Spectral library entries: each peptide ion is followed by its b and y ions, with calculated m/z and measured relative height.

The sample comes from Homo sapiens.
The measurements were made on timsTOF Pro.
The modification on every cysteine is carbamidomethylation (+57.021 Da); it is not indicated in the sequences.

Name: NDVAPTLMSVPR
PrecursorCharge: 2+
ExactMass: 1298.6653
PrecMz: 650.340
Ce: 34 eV
|m/z|norm. int. %|annotation|
|---|---|---|
|230.077|18|b2+|
|272.172|18|y2+|
|329.146|17|b3+|
|400.183|16|b4+|
|458.272|9|y4+|
|589.313|17|y5+|
|702.397|20|y6+|
|803.444|14|y7+|
|900.497|100|y8+|
|971.534|22|y9+|
|1070.603|26|y10+|
|1185.630|27|y11+|

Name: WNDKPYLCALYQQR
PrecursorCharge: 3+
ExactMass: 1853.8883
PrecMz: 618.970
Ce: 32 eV
|m/z|norm. int. %|annotation|
|---|---|---|
|301.130|100|b2+|
|303.178|35|y2+|
|431.236|94|y3+|
|594.299|12|y4+|
|707.383|25|y5+|
|778.421|54|y6+|
|804.367|41|b6+|
|834.912|42|y13++|
|917.452|5|b7+|
|938.451|34|y7+|
|1051.535|31|y8+|
|1148.519|15|b9+|
|1311.651|28|y10+|

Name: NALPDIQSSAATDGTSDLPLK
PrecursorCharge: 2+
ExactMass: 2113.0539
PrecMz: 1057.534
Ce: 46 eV
|m/z|norm. int. %|annotation|
|---|---|---|
|299.171|66|b3+|
|357.250|50|y3+|
|470.334|40|y4+|
|511.251|74|b5+|
|624.335|100|b6+|
|752.394|80|b7+|
|830.462|40|y8+|
|839.426|44|b8+|
|997.495|56|b10+|
|1046.536|74|y10+|
|1275.643|41|y13+|
|1362.675|44|y14+|

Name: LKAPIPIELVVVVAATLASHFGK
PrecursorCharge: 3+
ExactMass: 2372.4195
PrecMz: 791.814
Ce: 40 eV
|m/z|norm. int. %|annotation|
|---|---|---|
|646.331|43|y6+|
|759.415|100|y7+|
|860.462|47|y8+|
|931.500|77|y9+|
|975.624|41|b9+|
|1002.537|28|y10+|
|1074.692|75|b10+|
|1085.654|73|b21++|
|1101.605|61|y11+|

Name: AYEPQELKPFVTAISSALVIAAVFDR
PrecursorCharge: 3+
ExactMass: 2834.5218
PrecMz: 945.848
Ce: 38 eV
|m/z|norm. int. %|annotation|
|---|---|---|
|437.214|59|y3+|
|502.300|74|y9++|
|536.283|55|y4+|
|537.819|20|y10++|
|607.320|100|y5+|
|678.357|67|y6+|
|718.304|43|b6+|
|737.882|66|b13++|
|791.441|75|y7+|
|794.424|60|b14++|
|831.388|51|b7+|
|837.940|35|b15++|
|890.504|75|y17++|
|890.509|14|y8+|
|916.975|56|b17++|
|959.483|29|b8+|
|973.517|37|b18++|
|1003.594|21|y9+|
|1023.051|93|b19++|
|1074.631|33|y10+|
|1079.593|56|b20++|
|1161.663|48|y11+|
|1248.695|64|y12+|
|1273.699|36|b24++|

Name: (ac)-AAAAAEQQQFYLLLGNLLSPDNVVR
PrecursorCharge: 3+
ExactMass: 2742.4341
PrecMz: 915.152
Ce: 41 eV
|m/z|norm. int. %|annotation|
|---|---|---|
|327.166|54|b4+|
|398.203|26|b5+|
|487.299|40|y4+|
|527.246|88|b6+|
|655.305|38|b7+|
|699.378|100|y6+|
|761.951|63|y14++|
|786.410|42|y7+|
|899.495|29|y8+|
|911.422|38|b9+|
|1126.621|34|y10+|
|1183.643|24|y11+|
|1409.811|11|y13+|

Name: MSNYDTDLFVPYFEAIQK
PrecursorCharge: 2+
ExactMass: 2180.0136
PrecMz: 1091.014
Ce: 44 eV
|m/z|norm. int. %|annotation|
|---|---|---|
|388.255|70|y3+|
|459.293|65|y4+|
|588.335|58|y5+|
|611.213|44|b5+|
|827.288|57|b7+|
|898.467|50|y7+|
|940.372|54|b8+|
|995.520|100|y8+|
|1087.440|16|b9+|
|1094.588|66|y9+|
|1241.656|17|y10+|
|1570.815|53|y13+|

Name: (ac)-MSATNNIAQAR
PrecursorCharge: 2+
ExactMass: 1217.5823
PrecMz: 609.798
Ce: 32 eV
|m/z|norm. int. %|annotation|
|---|---|---|
|374.215|89|y3+|
|445.252|48|y4+|
|547.218|70|b5+|
|558.336|70|y5+|
|672.379|58|y6+|
|786.422|74|y7+|
|887.469|100|y8+|
|958.506|8|y9+|

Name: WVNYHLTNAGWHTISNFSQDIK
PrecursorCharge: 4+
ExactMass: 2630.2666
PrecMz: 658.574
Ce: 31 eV
|m/z|norm. int. %|annotation|
|---|---|---|
|260.197|99|y2+|
|286.155|29|b2+|
|375.224|100|y3+|
|590.314|53|y5+|
|645.328|35|y11++|
|737.383|51|y6+|
|766.878|11|y13++|
|802.397|81|y14++|
|851.426|87|y7+|
|859.418|50|y15++|
|909.942|83|y16++|
|938.458|80|y8+|
|1021.487|64|b17++|
|1035.014|74|y18++|
|1051.542|43|y9+|
|1099.532|52|b9+|

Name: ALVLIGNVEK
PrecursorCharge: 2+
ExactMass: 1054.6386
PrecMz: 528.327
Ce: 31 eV
|m/z|norm. int. %|annotation|
|---|---|---|
|276.155|10|y2+|
|284.197|19|b3+|
|375.224|22|y3+|
|397.281|13|b4+|
|489.267|11|y4+|
|546.288|34|y5+|
|659.372|100|y6+|
|772.456|47|y7+|
|871.525|70|y8+|
|984.609|1|y9+|

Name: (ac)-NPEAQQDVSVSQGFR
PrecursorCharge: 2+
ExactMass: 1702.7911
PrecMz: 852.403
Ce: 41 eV
|m/z|norm. int. %|annotation|
|---|---|---|
|379.209|100|y3+|
|507.267|62|y4+|
|594.299|74|y5+|
|1110.506|37|b10+|
|1197.538|80|b11+|
|1325.597|30|b12+|

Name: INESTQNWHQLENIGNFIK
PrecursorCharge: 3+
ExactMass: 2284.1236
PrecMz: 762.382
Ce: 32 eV
|m/z|norm. int. %|annotation|
|---|---|---|
|228.134|30|b2+|
|357.177|34|b3+|
|407.265|46|y3+|
|444.209|21|b4+|
|521.308|52|y4+|
|524.295|5|y9++|
|555.752|32|b9++|
|578.330|45|y5+|
|588.325|28|y10++|
|619.781|40|b10++|
|656.854|22|y11++|
|673.315|22|b6+|
|676.323|45|b11++|
|691.414|22|y6+|
|740.844|39|b12++|
|749.894|35|y12++|
|787.358|22|b7+|
|797.866|32|b13++|
|805.457|18|y7+|
|806.915|39|y13++|
|854.408|22|b14++|
|870.944|23|y14++|
|921.468|51|y15++|
|934.499|28|y8+|
|964.984|65|y16++|
|1013.474|17|b17++|
|1029.506|100|y17++|
|1047.583|21|y9+|
|1070.016|35|b18++|
|1086.527|47|y18++|
|1175.642|10|y10+|
|1238.555|13|b10+|
|1351.639|15|b11+|

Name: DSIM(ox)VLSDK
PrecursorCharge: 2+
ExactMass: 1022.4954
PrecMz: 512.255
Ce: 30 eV
|m/z|norm. int. %|annotation|
|---|---|---|
|262.140|49|y2+|
|349.172|53|y3+|
|462.256|61|y4+|
|463.186|65|b4+|
|561.324|100|y5+|
|675.338|46|b6+|
|708.360|28|y6+|
|821.444|19|y7+|